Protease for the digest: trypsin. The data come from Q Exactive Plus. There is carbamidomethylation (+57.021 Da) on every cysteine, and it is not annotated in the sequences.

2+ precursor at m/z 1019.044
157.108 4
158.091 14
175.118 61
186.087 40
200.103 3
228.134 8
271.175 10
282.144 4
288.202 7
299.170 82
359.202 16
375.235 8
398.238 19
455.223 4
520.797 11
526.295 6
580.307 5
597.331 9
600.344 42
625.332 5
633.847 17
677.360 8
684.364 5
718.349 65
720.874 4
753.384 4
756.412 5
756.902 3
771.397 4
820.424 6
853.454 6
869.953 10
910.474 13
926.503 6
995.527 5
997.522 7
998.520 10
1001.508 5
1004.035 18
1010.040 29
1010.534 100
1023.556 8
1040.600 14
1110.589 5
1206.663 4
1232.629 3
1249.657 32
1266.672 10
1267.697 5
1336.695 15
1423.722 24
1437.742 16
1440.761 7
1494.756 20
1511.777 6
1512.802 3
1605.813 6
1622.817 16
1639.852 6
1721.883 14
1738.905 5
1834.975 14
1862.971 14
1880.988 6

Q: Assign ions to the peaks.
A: y1 at 175.12 | y2 at 288.20 | y3 at 375.24 | y5 at 600.34 | y9 at 1040.60 | y9++ at 520.80 | y11 at 1266.67 | y11++ at 633.85 | y12++ at 677.36 | y13 at 1440.76 | y13++ at 720.87 | y14 at 1511.78 | y15 at 1639.85 | y15++ at 820.42 | y16 at 1738.91 | y16++ at 869.95 | y17++ at 926.50 | b2 at 186.09 | b3 at 299.17 | b4 at 398.24 | b5 at 526.30 | b6 at 597.33 | b7 at 684.36 | b8 at 771.40 | b11 at 1110.59 | b14 at 1437.74 | b18 at 1862.97 | y1-H2O at 157.11 | y7-NH3 at 853.45 | y8-NH3 at 910.47 | y9-NH3 at 1023.56 | y11-NH3 at 1249.66 | y11-NH3++ at 625.33 | y12-NH3 at 1336.70 | y13-NH3 at 1423.72 | y14-NH3 at 1494.76 | y15-NH3 at 1622.82 | y16-NH3 at 1721.88 | y17-NH3 at 1834.98 | b3-NH3 at 282.14 | b6-NH3 at 580.31 | b8-H2O at 753.38 | a2 at 158.09 | a3 at 271.18 | p-H2O++ at 1010.04 | p-NH3++ at 1010.53 | internal QA at 200.10 | internal VQ at 228.13

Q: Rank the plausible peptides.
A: {"NAIVQASSPELGNRPQSIR": "almost certain"}